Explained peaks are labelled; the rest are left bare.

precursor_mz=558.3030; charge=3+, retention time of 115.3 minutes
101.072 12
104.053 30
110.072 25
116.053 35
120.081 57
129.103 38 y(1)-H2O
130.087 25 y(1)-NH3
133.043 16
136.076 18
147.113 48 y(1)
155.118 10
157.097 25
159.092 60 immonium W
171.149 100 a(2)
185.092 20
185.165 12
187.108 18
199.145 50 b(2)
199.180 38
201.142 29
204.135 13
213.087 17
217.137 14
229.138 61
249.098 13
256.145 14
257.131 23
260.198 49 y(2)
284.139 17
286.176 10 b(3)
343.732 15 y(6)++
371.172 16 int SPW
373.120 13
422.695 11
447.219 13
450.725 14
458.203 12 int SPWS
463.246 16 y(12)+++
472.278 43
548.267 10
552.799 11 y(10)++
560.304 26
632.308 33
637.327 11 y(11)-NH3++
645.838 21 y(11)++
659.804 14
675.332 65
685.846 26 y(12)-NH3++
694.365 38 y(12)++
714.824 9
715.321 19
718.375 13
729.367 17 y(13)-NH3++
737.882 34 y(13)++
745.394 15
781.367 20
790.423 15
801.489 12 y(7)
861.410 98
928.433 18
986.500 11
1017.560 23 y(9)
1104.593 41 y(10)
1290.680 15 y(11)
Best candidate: VVSPWSSEDAK(+57.02)GLLK
Estimated confidence: 55%
Runners-up: VVSPWSSEDAK(+57.02)GLIK (prob. 20%)
Mass alone cannot separate the I and L versions.
Precursor neutral mass: 1671.887 Da

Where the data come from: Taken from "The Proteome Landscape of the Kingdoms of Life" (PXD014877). Sample conditions: organism: Gallus gallus; fraction: high-pH fraction 7. The peptides result from digestion with trypsin. The instrument was Q Exactive, and the fragmentation method was HCD.